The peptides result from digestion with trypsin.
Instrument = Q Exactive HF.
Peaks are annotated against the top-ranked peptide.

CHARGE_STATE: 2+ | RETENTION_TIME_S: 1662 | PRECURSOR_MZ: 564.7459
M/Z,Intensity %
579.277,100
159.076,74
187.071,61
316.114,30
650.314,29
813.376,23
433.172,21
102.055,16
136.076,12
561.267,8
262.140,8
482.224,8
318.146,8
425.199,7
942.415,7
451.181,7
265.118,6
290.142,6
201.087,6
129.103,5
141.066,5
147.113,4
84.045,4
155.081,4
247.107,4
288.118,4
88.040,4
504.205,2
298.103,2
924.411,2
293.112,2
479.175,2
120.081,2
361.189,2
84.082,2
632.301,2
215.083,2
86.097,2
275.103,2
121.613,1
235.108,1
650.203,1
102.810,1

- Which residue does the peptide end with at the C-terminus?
  Lysine (K).

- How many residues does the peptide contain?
  10 residues long.

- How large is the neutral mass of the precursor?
  1127.477 Da, obtained as 2 × (m/z − 1.00728).

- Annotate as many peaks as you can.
  579.277 is y(5); 159.076 is a(2); 187.071 is b(2); 316.114 is b(3); 650.314 is y(6); 813.376 is y(7); 433.172 is internal-PGYD; 136.076 is Y immonium; 561.267 is y(5)-H2O; 262.140 is y(2); 482.224 is y(4); 318.146 is internal-PGY; 425.199 is y(3); 942.415 is y(8); 451.181 is a(4); 265.118 is internal-Q(+0.98)Y-CO; 290.142 is y(5)^2; 201.087 is internal-AQ(+0.98); 129.103 is y(1)-H2O; 147.113 is y(1); 155.081 is internal-PG; 288.118 is a(3); 88.040 is a(1); 298.103 is b(3)-H2O; 924.411 is y(8)-H2O; 293.112 is internal-Q(+0.98)Y; 479.175 is b(4); 84.082 is K-NH3 immonium; 632.301 is y(6)-H2O; 235.108 is internal-YA

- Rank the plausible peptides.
  - DAQ(+0.98)YAPGYDK | 0.99

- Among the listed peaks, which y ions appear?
  y1, y2, y3, y4, y5, y6, y7 and y8.

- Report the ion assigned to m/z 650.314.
  m/z 650.314 represents y(6), namely the last 6 residues (APGYDK), charge 1+.

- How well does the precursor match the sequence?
  The computed m/z is 564.7458; the error is therefore +0.1 ppm.